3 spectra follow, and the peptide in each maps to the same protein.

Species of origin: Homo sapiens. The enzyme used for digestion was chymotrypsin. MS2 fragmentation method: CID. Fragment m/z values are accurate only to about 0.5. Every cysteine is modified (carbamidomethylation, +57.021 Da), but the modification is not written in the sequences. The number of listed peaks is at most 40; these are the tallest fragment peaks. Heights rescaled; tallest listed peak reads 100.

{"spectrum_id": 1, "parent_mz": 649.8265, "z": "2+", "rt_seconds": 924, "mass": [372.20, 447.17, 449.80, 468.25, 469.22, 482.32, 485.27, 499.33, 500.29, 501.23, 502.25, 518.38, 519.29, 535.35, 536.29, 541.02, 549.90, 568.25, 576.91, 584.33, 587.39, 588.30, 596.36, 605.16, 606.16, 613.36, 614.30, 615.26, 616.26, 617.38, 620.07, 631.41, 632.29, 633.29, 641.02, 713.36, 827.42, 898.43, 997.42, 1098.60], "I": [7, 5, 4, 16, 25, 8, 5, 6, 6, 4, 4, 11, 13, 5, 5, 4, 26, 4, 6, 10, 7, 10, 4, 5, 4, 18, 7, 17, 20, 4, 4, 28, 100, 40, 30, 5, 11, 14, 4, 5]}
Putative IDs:
1) TVTVANEHRGSQ (prob. 99%)
Fragment annotation: 641.02 = precursor-H2O++; 549.90 = y10++; 898.43 = y8+; 827.42 = y7+; 584.33 = y5+; 499.33 = y9++; 1098.60 = y10+; 713.36 = y6+; 447.17 = y4+; 997.42 = y9+; 568.25 = b6-H2O+; 449.80 = y8++

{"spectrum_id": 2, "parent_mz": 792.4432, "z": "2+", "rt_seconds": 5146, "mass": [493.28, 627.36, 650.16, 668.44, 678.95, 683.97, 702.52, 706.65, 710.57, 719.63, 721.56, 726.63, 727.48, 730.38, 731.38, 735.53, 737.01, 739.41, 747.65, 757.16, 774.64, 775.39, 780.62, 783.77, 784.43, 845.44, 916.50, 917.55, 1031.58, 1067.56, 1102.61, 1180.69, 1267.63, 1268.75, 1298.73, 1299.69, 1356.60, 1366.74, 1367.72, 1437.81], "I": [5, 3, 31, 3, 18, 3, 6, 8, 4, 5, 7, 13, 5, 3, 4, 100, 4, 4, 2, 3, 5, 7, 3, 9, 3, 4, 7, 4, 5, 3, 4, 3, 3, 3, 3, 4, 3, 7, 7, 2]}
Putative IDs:
1) TALPVSVADGRISVAQ (prob. 99%)
Fragment annotation: 650.16 = y13++; 783.77 = precursor-H2O++; 706.65 = y14++; 1366.74 = b14+; 916.50 = y9+; 721.56 = b8-H2O+; 1367.72 = b14+ iso1; 917.55 = y9+ iso1; 1102.61 = y11+; 739.41 = b8+; 845.44 = y8+; 668.44 = b7+; 1067.56 = b11+; 730.38 = y7+; 1180.69 = b12+; 1267.63 = b13+; 1298.73 = y13+; 1268.75 = b13+ iso1; 1437.81 = b15+

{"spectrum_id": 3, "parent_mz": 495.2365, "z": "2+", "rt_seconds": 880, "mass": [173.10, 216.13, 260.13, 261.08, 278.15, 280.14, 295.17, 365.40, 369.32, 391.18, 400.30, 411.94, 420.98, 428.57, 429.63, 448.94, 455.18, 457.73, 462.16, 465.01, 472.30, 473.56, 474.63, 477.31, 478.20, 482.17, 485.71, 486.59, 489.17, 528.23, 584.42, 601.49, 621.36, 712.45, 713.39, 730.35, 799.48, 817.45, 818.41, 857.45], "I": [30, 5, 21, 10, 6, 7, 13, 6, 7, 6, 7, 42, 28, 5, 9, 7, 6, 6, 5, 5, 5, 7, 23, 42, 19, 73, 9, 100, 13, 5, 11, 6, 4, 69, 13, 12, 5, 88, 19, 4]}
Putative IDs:
1) DGARGATTSPG (prob. 99%)
Fragment annotation: 486.59 = precursor-H2O++; 817.45 = y9+; 712.45 = b8-H2O+; 173.10 = b2+ or y2+; 260.13 = y3+; 818.41 = y9+ iso1; 730.35 = b8+; 457.73 = b10++; 528.23 = b6+; 216.13 = a3+; 462.16 = y5+; 857.45 = y10-NH3+

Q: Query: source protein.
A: IgGFc-binding protein (FCGBP, Q9Y6R7).